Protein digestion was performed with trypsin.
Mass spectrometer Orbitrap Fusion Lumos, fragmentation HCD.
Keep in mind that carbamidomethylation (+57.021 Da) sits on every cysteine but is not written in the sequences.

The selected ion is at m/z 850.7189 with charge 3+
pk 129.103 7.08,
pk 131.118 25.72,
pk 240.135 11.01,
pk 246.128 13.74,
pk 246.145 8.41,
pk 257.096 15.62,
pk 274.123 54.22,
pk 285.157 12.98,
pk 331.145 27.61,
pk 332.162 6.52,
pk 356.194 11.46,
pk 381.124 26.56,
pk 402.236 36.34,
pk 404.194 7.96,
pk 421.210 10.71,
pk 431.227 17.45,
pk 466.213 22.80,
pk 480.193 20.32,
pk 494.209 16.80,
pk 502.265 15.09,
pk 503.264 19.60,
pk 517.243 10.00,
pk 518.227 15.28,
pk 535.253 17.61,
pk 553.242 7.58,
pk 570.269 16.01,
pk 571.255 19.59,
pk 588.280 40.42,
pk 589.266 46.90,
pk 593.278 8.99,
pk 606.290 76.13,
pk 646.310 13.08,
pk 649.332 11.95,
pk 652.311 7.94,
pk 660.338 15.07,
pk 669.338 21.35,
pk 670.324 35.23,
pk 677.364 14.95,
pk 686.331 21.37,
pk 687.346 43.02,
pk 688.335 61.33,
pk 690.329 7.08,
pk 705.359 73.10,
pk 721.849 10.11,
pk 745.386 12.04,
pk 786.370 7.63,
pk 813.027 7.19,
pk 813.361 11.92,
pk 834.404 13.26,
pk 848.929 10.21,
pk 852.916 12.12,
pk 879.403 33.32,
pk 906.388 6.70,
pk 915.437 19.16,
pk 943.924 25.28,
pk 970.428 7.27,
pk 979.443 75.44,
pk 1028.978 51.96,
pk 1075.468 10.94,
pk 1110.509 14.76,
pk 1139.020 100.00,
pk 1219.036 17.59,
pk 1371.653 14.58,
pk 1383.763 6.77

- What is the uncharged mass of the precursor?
  M = (m/z − 1.00728) × 3 = 2549.135 Da.

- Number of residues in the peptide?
  It has 24 residues.

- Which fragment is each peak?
  y4 (402.236); y7 (690.329); y9 (915.437); y10 (1075.468); y13 (1371.653); y13^2+ (686.331); y14^2+ (721.849); y15^2+ (786.370); y17^2+ (879.403); y18^2+ (943.924); y19^2+ (979.443); y20^2+ (1028.978); y21^2+ (1110.509); y22^2+ (1139.020); y23^2+ (1219.036); y23^3+ (813.027); b2 (274.123); b3 (331.145); b4 (494.209); b5 (593.278); y1-H2O (129.103); a2 (246.128); a4 (466.213); internal APA (240.135); internal CGY (381.124); internal CGYV (480.193); y23^3+ 13C (813.361)

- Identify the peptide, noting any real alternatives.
  ICGYVAEGEEAPAKCPQCGAPASK
Certainty: high
Not ruled out: -